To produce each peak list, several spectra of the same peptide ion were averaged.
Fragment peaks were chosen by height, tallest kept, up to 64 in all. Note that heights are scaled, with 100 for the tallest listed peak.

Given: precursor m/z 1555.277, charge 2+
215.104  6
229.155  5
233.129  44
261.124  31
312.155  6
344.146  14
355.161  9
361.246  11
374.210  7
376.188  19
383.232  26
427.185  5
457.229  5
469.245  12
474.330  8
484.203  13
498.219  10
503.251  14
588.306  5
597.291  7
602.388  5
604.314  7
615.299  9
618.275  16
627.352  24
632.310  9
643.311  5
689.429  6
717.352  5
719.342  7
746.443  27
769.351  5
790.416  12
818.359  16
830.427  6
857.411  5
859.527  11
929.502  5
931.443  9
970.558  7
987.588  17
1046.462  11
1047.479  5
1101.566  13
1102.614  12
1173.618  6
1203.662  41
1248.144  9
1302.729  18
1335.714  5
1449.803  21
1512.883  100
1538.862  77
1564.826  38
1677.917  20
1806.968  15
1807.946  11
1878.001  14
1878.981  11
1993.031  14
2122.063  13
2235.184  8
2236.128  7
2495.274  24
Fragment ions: y3 = 361.246, y4 = 474.330, y5 = 602.388, y6 = 689.429, y7 = 746.443, y8 = 859.527, y9 = 987.588, y10 = 1102.614, y11 = 1203.662, y12 = 1302.729, y13 = 1449.803, y14 = 1564.826, y15 = 1677.917, y16 = 1806.968, y17 = 1878.001, y18 = 1993.031, y19 = 2122.063, y22 = 2495.274, y22++ = 1248.144, b2 = 215.104, b3 = 344.146, b4 = 457.229, b6 = 615.299, y9-NH3 = 970.558, b6-H2O = 597.291, b8-H2O = 857.411, PY-CO internal = 233.129, PY internal = 261.124, PYL internal = 374.210, IDF internal = 376.188, PYLE internal = 503.251, PYLED internal = 618.275, y16 isotope = 1807.946, y17 isotope = 1878.981
Best hit: VDELSAPYLEDAEIDFVTDQLGSQLTLK, probability 0.99
Molecular formula: C138H217N31O50
Theoretical neutral mass: 3108.5391 Da
Share of listed intensity explained: 55%
Bonds covered: 21 of 27
Stretches of unproven order: V1-D2, S5-A6, P7-L9, T26-K28

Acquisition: The biological material was derived from Escherichia coli. The spectra were recorded with HCD fragmentation.